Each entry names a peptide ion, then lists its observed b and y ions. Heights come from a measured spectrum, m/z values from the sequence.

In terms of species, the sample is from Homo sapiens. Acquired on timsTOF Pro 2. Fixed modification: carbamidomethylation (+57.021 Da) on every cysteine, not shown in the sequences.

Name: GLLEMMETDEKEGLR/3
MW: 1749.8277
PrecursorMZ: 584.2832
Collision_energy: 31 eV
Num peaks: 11
474.243 957 y8++
474.267 617 y4+
538.765 872 y9++
604.285 999 y10++
669.805 723 y11++
734.326 935 y12++
790.868 584 y13++
846.432 531 y7+
947.479 595 y8+
1076.522 648 y9+
1576.723 96 b14+

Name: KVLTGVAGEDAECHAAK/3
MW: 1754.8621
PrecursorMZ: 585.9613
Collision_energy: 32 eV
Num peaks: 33
341.255 464 b3+
358.163 342 y6++
393.682 524 y7++
426.246 370 y4+
428.250 397 b9++
442.302 546 b4+
451.195 629 y8++
499.324 646 b5+
515.717 331 y9++
544.227 309 y10++
579.746 690 y11++
586.277 574 y5+
598.392 524 b6+
629.280 353 y12++
657.791 607 y13++
669.429 613 b7+
708.315 568 y14++
715.319 999 y6+
726.451 304 b8+
764.857 331 y15++
769.867 370 b15++
786.356 403 y7+
814.391 464 y16++
855.493 591 b9+
901.383 756 y8+
970.520 359 b10+
1030.426 453 y9+
1041.557 248 b11+
1087.447 392 y10+
1158.484 359 y11+
1170.600 243 b12+
1257.553 127 y12+
1314.574 116 y13+

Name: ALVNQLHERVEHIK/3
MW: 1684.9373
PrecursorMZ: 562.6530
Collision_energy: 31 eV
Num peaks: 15
455.759 469 y7++
526.298 677 y4+
580.830 483 y9++
625.367 523 y5+
644.860 912 y10++
645.352 261 b11++
701.881 610 y11++
713.881 557 b12++
751.415 999 y12++
770.423 483 b13++
781.468 188 y6+
910.510 382 y7+
1047.569 255 y8+
1160.653 537 y9+
1288.712 496 y10+

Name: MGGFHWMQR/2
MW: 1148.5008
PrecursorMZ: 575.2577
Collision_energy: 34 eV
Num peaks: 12
246.091 436 b3+
303.178 492 y2+
434.218 661 y3+
530.218 999 b5+
620.297 415 y4+
716.297 422 b6+
757.356 77 y5+
847.338 239 b7+
904.425 485 y6+
961.446 718 y7+
975.396 211 b8+
1018.468 528 y8+

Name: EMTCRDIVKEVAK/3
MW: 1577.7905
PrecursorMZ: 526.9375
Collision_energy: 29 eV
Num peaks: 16
261.090 539 b2+
393.758 591 y7++
446.261 999 y4+
567.276 856 b9++
574.356 810 y5+
609.337 431 y10++
659.861 425 y11++
673.424 442 y6+
678.270 459 b5+
681.331 500 b11++
716.850 368 b12++
725.381 591 y12++
793.297 672 b6+
906.381 63 b7+
1005.449 281 b8+
1262.587 448 b10+

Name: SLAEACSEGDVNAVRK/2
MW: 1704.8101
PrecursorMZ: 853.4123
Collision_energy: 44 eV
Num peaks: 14
401.203 837 b4+
473.319 724 y4+
587.362 999 y5+
632.271 649 b6+
686.431 974 y6+
719.303 861 b7+
858.479 524 y8+
987.522 162 y9+
1020.394 624 b10+
1074.554 300 y10+
1119.462 337 b11+
1234.584 861 y11+
1305.622 375 y12+
1434.664 861 y13+

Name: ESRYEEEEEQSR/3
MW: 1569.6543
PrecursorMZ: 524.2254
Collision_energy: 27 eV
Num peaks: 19
262.151 157 y2+
324.651 656 y5++
373.183 738 b3+
390.210 679 y3+
397.669 552 b6++
462.191 447 b7++
518.215 507 y8++
519.252 999 y4+
536.246 567 b4+
648.295 910 y5+
665.289 418 b5+
677.797 723 y10++
721.313 671 y11++
777.337 164 y6+
794.332 641 b6+
906.380 455 y7+
923.374 686 b7+
1035.422 75 y8+
1052.417 179 b8+

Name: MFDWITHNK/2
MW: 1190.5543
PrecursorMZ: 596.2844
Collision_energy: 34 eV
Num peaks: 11
261.156 452 y2+
394.143 666 b3+
398.215 623 y3+
499.262 905 y4+
580.222 452 b4+
612.346 709 y5+
693.307 367 b5+
798.426 555 y6+
913.453 999 y7+
931.413 794 b7+
1060.521 367 y8+

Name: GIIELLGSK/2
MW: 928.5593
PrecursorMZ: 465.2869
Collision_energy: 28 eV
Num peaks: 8
284.197 558 b3+
291.166 999 y3+
404.250 781 y4+
413.239 394 b4+
517.334 576 y5+
526.324 835 b5+
646.377 500 y6+
759.461 564 y7+

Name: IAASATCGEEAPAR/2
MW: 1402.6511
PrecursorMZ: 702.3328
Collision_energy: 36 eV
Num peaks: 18
256.166 664 b3+
343.198 305 b4+
343.209 485 y3+
414.235 485 b5+
414.246 323 y4+
515.282 383 b6+
543.289 736 y5+
672.331 365 y6+
675.313 251 b7+
729.353 413 y7+
889.383 347 y8+
990.420 999 b10+
990.431 383 y9+
1061.457 951 b11+
1061.468 455 y10+
1148.500 293 y11+
1219.537 227 y12+
1290.574 161 y13+

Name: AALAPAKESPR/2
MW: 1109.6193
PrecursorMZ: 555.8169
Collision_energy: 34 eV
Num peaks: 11
256.166 338 b3+
272.172 519 y2+
327.203 568 b4+
359.204 318 y3+
488.246 313 y4+
616.341 382 y5+
687.378 519 y6+
784.431 999 y7+
855.468 264 y8+
968.552 191 y9+
1039.589 162 y10+